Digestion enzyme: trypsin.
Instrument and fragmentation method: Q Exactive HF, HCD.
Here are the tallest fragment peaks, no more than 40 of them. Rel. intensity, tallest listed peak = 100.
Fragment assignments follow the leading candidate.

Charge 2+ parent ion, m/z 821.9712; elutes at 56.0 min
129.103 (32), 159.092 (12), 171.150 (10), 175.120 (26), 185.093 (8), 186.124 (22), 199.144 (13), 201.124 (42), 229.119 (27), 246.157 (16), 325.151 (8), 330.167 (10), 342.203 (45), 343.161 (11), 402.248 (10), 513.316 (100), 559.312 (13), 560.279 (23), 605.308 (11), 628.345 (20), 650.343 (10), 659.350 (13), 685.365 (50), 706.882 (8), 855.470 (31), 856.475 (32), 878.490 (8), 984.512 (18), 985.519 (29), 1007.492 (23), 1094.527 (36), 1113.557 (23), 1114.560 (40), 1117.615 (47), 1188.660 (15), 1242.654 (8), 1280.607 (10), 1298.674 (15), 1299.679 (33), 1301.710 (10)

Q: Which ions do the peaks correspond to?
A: {"175.120": "y1 +R", "513.316": "y4 +PQL", "628.345": "y5 +D", "878.490": "y7 +HL", "1117.615": "y10 +PAA", "559.312": "y10^2", "1188.660": "y11 +A", "199.144": "b2 +VV", "342.203": "b3 +E(me)", "171.150": "a2", "605.308": "internal-PAAHLD"}

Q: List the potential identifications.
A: VVE(me)IAPAAHLDPQLR
Probability correct: 0.90

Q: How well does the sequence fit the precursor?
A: Calculated m/z 821.9674 implies an error of +4.6 ppm.

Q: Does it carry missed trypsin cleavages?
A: Count: 0.

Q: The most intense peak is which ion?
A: m/z 513.316, ion y4, the last 4 residues (PQLR), charge 1+.

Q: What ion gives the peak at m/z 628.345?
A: You are looking at y5 at m/z 628.345, which corresponds to the last 5 residues (DPQLR), charge 1+.